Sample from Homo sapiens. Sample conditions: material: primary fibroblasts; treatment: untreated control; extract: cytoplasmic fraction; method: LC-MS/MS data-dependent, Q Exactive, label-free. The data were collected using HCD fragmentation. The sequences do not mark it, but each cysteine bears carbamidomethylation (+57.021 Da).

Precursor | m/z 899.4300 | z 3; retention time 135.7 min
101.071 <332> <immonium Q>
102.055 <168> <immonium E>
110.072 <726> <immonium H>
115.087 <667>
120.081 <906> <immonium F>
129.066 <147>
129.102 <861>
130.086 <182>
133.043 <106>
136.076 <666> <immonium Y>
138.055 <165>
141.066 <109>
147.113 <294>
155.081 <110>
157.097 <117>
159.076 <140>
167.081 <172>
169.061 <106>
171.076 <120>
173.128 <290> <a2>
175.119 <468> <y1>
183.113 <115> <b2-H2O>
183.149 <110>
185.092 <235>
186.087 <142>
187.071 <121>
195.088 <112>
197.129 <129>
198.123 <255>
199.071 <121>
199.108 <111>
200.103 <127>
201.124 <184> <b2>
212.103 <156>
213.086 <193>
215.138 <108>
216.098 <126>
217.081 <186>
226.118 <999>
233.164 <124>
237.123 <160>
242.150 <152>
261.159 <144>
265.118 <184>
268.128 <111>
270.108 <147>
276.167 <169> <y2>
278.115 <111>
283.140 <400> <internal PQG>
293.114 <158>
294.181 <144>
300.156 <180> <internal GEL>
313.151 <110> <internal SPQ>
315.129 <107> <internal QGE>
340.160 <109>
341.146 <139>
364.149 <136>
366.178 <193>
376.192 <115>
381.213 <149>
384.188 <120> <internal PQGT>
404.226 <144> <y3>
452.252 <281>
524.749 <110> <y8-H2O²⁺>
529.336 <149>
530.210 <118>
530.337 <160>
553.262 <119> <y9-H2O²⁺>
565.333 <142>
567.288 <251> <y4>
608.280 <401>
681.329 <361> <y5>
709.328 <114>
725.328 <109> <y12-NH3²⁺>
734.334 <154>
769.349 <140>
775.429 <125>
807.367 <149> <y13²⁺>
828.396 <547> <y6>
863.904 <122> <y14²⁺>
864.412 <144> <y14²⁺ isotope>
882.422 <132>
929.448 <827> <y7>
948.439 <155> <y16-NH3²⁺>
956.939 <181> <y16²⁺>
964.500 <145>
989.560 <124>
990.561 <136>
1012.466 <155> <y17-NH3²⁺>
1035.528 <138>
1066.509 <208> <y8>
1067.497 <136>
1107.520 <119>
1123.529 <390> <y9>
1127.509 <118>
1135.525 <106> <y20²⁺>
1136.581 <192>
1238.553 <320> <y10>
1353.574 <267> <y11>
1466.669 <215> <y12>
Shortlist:
  LSPQGTAQGELFLDDGHTFNYQTR as its M+1 isotope (0.90)
Modifications: none
Formula: C118H175N33O40
Monoisotopic mass: 2694.2674 Da
Intensity explained: 45%
Cleavages seen: 17 of 23
Protein: Neutral alpha-glucosidase AB (GANAB, Q14697)
Position in protein: 834-857
Species: Homo sapiens
Precursor neutral mass: 2695.268 Da (M+1 peak)